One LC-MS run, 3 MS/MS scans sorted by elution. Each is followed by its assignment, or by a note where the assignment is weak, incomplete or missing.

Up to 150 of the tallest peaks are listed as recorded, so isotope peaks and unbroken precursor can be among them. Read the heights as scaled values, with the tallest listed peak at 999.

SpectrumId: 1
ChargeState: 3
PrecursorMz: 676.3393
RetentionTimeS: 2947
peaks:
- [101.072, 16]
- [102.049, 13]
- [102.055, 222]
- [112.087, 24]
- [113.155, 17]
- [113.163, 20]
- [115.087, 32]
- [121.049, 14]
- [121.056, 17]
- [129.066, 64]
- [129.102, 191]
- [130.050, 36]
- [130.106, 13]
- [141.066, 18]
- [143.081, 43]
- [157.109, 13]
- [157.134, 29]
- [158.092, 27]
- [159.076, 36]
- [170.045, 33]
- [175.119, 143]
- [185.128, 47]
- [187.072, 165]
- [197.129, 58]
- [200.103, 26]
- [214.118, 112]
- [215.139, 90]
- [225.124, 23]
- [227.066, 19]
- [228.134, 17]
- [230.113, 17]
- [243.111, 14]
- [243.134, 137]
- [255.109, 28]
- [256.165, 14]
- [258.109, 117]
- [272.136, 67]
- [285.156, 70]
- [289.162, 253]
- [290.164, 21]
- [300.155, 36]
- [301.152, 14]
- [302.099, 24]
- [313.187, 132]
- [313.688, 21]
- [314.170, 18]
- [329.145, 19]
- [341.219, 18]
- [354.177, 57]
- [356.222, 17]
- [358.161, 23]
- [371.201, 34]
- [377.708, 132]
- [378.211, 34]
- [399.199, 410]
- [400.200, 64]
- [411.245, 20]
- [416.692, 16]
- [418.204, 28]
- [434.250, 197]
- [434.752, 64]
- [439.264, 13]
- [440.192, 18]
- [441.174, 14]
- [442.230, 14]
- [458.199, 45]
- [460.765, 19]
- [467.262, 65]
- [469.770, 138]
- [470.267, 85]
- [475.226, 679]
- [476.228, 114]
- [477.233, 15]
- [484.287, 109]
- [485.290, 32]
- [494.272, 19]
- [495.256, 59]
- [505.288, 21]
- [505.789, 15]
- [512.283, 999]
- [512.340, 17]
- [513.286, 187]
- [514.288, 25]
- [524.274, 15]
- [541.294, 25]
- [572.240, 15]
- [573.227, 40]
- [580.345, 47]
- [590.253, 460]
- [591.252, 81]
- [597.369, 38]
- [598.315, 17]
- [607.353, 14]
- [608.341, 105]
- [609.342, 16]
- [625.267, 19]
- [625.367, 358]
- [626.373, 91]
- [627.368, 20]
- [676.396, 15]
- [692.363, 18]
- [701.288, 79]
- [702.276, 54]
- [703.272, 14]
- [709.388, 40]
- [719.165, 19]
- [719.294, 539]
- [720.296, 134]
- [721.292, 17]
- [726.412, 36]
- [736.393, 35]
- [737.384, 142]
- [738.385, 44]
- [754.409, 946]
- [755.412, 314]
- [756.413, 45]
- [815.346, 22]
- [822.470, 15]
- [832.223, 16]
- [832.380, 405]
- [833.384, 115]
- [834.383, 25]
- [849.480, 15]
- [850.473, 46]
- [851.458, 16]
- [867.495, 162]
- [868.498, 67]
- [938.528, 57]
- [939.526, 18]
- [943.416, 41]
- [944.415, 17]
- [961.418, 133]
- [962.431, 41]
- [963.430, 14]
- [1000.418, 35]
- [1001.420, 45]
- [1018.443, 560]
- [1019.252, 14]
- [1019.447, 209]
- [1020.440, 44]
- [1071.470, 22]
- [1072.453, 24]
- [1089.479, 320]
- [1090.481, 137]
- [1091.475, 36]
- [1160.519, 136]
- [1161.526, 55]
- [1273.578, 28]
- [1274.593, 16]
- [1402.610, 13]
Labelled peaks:
mz,ion
175.119,y1
289.162,y2
418.204,y3
475.226,y4
590.253,y5
719.294,y6
832.380,y7
416.692,y7^2
961.418,y8
1018.443,y9
1089.479,y10
1160.519,y11
214.118,b2
285.156,b3
399.199,b4
512.283,b5
625.367,b6
754.409,b7
867.495,b8
938.528,b9
157.109,y1-H2O
158.092,y1-NH3
272.136,y2-NH3
458.199,y4-NH3
572.240,y5-H2O
573.227,y5-NH3
701.288,y6-H2O
702.276,y6-NH3
815.346,y7-NH3
943.416,y8-H2O
1001.420,y9-NH3
1071.470,y10-H2O
1072.453,y10-NH3
494.272,b5-H2O
495.256,b5-NH3
607.353,b6-H2O
608.341,b6-NH3
736.393,b7-H2O
737.384,b7-NH3
849.480,b8-H2O
850.473,b8-NH3
129.102,a1
371.201,a4
484.287,a5
597.369,a6
726.412,a7
101.072,int(GA-CO)
115.087,int(AA-CO)
129.066,int(GA)
143.081,int(AA)
157.134,int(LA-CO)
159.076,int(GE-CO)
185.128,int(LA)
187.072,int(GE)
200.103,int(AAG)
215.139,int(LE-CO)
225.124,int(LE-H2O)
228.134,int(NL)
243.111,int(GAN)
243.134,int(LE)
256.165,int(LAA)
258.109,int(AGE)
300.155,int(GEL)
302.099,int(EDG)
313.187,int(LAAG)
314.170,int(ELA)
329.145,int(AAGE)
341.219,int(NLL)
358.161,int(LED)
102.055,E immonium
112.087,R-NH3 immonium
130.106,a1 M+1
290.164,y2 M+1
400.200,b4 M+1
476.228,y4 M+1
477.233,y4 M+2
485.290,a5 M+1
513.286,b5 M+1
514.288,b5 M+2
591.252,y5 M+1
609.342,b6-NH3 M+1
626.373,b6 M+1
720.296,y6 M+1
738.385,b7-NH3 M+1
755.412,b7 M+1
756.413,b7 M+2
833.384,y7 M+1
834.383,y7 M+2
868.498,b8 M+1
939.526,b9 M+1
944.415,y8-H2O M+1
1019.447,y9 M+1
1090.481,y10 M+1
1091.475,y10 M+2
1161.526,y11 M+1
Top hit: [Carbamidomethyl]-VGANLLELAAGELEDGENR (0.55); else something else (0.45)

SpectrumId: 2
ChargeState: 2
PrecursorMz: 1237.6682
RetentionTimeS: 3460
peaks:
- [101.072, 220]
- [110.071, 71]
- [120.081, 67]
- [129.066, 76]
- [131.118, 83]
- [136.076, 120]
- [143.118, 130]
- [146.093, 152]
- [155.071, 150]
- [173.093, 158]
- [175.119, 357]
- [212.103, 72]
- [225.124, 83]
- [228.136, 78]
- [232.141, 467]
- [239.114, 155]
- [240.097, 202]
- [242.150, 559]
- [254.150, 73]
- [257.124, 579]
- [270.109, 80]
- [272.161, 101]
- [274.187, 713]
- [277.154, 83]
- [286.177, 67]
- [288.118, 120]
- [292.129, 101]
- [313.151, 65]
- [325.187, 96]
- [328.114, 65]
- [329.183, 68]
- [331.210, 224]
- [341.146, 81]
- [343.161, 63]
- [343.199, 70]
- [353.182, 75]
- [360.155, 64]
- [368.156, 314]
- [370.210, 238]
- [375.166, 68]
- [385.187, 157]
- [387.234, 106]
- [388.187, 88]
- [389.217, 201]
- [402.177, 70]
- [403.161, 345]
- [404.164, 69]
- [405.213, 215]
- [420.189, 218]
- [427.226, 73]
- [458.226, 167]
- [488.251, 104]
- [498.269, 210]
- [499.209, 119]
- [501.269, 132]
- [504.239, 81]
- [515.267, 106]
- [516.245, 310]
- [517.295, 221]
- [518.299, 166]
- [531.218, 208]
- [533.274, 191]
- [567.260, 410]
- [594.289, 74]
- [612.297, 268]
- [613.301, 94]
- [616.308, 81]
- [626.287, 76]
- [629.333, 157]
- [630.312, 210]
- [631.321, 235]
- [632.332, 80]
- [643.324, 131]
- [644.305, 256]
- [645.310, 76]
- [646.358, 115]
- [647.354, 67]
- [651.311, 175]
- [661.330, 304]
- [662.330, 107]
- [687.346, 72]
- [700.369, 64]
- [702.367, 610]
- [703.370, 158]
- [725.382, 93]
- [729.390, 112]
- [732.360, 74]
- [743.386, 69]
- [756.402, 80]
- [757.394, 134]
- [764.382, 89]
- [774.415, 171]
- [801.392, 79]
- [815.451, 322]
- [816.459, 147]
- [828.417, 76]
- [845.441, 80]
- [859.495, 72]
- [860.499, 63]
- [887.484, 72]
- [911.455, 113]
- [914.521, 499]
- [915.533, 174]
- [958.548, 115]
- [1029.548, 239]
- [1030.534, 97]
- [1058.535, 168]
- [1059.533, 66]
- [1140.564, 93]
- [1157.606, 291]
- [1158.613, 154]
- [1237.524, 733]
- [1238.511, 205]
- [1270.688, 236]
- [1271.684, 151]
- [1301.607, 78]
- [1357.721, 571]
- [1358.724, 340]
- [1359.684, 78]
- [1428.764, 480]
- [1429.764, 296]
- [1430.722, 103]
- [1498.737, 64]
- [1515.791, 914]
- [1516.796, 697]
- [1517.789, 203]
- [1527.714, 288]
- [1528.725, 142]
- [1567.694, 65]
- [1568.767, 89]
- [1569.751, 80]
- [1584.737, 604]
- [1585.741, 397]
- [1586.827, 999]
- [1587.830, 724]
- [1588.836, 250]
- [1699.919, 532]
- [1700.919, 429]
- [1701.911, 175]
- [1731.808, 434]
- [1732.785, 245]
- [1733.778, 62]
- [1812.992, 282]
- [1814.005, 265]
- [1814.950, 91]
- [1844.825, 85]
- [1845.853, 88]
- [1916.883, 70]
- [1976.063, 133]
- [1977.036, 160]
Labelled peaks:
mz,ion
175.119,y1
232.141,y2
331.210,y3
702.367,y6
815.451,y7
914.521,y8
1029.548,y9
1157.606,y10
1270.688,y11
1357.721,y12
1428.764,y13
1515.791,y14
1586.827,y15
1699.919,y16
1812.992,y17
1976.063,y18
242.150,b2
370.210,b3
498.269,b4
661.330,b5
774.415,b6
225.124,b2-NH3
353.182,b3-NH3
643.324,b5-H2O
644.305,b5-NH3
756.402,b6-H2O
757.394,b6-NH3
254.150,int(LAS-H2O)
257.124,int(QQ)
272.161,int(LAS)
277.154,int(YL)
292.129,int(QY)
329.183,int(SLQ)
343.161,int(QDV)
343.199,int(LASA)
405.213,int(QYL)
420.189,int(QQY)
518.299,int(QYLL)
533.274,int(QQYL)
101.072,Q immonium
136.076,Y immonium
645.310,b5-NH3 M+1
662.330,b5 M+1
703.370,y6 M+1
816.459,y7 M+1
1158.613,y10 M+1
1271.684,y11 M+1
1358.724,y12 M+1
1429.764,y13 M+1
1516.796,y14 M+1
1517.789,y14 M+2
1587.830,y15 M+1
1588.836,y15 M+2
1700.919,y16 M+1
1701.911,y16 M+2
1814.005,y17 M+1
Top hit: LQQQYLLASASLQDVIANWVGR picked at isotope +1 (0.99)

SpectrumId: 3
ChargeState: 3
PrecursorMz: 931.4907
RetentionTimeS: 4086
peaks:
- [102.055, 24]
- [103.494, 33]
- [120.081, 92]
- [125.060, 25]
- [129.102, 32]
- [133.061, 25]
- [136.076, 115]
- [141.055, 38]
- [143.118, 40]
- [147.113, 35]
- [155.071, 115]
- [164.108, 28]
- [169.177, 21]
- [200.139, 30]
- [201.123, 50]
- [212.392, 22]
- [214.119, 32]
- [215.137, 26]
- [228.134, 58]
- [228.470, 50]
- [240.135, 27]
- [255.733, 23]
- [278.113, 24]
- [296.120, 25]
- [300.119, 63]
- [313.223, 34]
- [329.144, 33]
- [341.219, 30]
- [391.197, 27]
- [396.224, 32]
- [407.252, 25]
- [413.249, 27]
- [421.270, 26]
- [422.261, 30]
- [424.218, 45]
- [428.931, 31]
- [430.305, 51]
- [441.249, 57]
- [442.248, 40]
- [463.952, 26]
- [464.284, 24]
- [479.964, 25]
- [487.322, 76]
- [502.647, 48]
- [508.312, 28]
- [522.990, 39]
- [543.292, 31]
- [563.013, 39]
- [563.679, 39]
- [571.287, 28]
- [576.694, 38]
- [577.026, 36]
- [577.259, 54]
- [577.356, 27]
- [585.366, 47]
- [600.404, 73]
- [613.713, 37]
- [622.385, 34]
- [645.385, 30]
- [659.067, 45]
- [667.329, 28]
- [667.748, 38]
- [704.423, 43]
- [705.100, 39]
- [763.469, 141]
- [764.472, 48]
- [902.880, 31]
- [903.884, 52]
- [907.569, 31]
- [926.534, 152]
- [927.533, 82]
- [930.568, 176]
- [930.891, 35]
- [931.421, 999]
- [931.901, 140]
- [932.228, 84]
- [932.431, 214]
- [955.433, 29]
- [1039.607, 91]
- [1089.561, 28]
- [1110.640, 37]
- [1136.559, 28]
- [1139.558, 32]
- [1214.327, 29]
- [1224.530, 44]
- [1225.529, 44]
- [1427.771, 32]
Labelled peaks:
mz,ion
147.113,y1
430.305,y4
487.322,y5
600.404,y6
763.469,y7
926.534,y8
1039.607,y9
1110.640,y10
1427.771,y13
214.119,b3
329.144,b4
129.102,y1-H2O
424.218,b5-H2O
571.287,b6-H2O
228.134,int(GGL)
278.113,int(YGG)
341.219,int(IGGI)
391.197,int(NLY)
102.055,E immonium
120.081,F immonium
136.076,Y immonium
764.472,y7 M+1
927.533,y8 M+1
Top hit: GGVN[Deamidated]LFTGNLYGGLSETALYYIGGIIK picked at isotope +1 (0.60); else GGVNLFTGN[Deamidated]LYGGLSETALYYIGGIIK picked at isotope +1 (0.25)

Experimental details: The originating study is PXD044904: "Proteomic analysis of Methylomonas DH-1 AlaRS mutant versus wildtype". Species of origin: Methylomonas sp. The study asks why a single-point mutation (L219M) in alanyl-tRNA synthetase raises lactate tolerance in the methanotroph Methylomonas sp. DH-1. Whole-cell proteomes of strains carrying wild-type AlaRS or AlaRS L219M were compared under normal growth and lactate stress. Conditions of this sample: strain: DH-1; material: cells; medium: nitrate mineral salts medium with 20% methane. Proteolytic enzyme: trypsin. Fragmentation by HCD; spectra measured on Q Exactive Plus.